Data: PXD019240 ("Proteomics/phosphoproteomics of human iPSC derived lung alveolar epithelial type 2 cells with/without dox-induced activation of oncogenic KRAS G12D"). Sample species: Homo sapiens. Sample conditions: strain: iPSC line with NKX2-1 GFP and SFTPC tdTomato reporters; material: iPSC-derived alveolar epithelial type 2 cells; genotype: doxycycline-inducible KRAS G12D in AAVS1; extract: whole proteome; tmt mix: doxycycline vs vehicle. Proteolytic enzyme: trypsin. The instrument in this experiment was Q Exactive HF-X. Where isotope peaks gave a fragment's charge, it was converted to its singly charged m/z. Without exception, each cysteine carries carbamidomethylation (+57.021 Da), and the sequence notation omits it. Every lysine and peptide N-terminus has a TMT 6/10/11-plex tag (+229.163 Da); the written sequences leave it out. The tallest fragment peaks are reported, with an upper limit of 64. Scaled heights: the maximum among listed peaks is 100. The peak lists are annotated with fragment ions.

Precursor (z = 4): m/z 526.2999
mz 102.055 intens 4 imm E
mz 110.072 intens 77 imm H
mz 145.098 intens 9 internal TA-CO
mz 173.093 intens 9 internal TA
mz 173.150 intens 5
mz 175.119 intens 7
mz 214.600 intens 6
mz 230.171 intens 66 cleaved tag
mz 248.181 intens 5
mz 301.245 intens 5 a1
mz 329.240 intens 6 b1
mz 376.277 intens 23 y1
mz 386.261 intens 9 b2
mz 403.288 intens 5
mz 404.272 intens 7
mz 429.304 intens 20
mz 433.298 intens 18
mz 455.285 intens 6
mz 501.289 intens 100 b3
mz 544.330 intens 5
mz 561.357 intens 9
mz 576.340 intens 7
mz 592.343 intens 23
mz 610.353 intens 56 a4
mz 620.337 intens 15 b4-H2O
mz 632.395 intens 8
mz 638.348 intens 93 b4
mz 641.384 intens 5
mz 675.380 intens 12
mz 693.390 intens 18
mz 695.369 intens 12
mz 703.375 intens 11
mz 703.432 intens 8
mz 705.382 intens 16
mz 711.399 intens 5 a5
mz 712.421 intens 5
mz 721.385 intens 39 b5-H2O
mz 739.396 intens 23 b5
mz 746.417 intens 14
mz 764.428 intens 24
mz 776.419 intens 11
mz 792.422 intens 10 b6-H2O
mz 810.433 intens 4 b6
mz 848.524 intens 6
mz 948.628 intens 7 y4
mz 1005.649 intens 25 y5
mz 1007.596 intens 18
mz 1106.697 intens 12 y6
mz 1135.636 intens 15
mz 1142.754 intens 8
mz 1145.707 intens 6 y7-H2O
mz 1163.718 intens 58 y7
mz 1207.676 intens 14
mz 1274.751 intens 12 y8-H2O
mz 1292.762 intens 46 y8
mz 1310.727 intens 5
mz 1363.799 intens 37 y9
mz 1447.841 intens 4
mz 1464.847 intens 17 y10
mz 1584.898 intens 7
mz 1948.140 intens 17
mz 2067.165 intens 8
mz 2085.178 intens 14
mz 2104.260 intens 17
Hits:
1) VGN[+0.9840]HTAEGTGTNKK: 99%
Modifications: deamidation on N3 | Molecular formula: C81[13C]12H155N22[15N]3O29 | Bond coverage: 11 of 13 | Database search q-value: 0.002 | From protein: Double-stranded RNA-binding protein Staufen homolog 1 (STAU1, O95793) | Position in protein: 325-338 | Residues the ladder does not order: T11-K13